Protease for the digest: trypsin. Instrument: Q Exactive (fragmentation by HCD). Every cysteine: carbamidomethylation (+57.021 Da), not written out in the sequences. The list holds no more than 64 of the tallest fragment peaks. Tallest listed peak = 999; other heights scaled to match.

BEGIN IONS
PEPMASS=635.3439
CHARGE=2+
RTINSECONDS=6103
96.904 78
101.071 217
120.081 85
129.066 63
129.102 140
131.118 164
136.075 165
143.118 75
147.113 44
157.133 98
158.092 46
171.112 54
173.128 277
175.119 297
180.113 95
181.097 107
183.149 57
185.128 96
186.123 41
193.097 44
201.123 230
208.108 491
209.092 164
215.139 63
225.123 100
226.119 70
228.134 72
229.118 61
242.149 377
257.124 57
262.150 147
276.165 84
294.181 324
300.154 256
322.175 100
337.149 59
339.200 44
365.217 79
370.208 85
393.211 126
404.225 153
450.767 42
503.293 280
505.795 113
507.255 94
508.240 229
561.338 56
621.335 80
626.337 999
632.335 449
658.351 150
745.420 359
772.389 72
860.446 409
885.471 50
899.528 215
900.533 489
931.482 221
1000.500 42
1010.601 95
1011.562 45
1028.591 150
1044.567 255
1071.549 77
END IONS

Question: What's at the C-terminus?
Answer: R, that is, arginine.

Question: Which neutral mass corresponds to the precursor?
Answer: In daltons, 1268.673, from (m/z − 1.00728) × 2.

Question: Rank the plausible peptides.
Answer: QPLADIEVQTR - high

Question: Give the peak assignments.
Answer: 626.337 is p-H2O 2+ | 208.108 is b2-H2O | 632.335 is y5 | 860.446 is y7 | 745.420 is y6 | 175.119 is y1 | 503.293 is y4 | 300.154 is internal LAD | 1044.567 is y9 | 201.123 is internal DI-CO | 508.240 is b5-NH3 | 931.482 is y8 | 101.071 is a1 | 209.092 is b2-NH3 | 404.225 is y3 | 393.211 is b4-NH3 | 322.175 is b3-NH3 | 157.133 is internal LA-CO | 185.128 is internal LA | 507.255 is b5-H2O | 276.165 is y2 | 228.134 is internal VQ | 226.119 is b2 | 229.118 is internal DI | 158.092 is y1-NH3 | 339.200 is b3

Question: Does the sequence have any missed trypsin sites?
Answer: Missed sites: 0.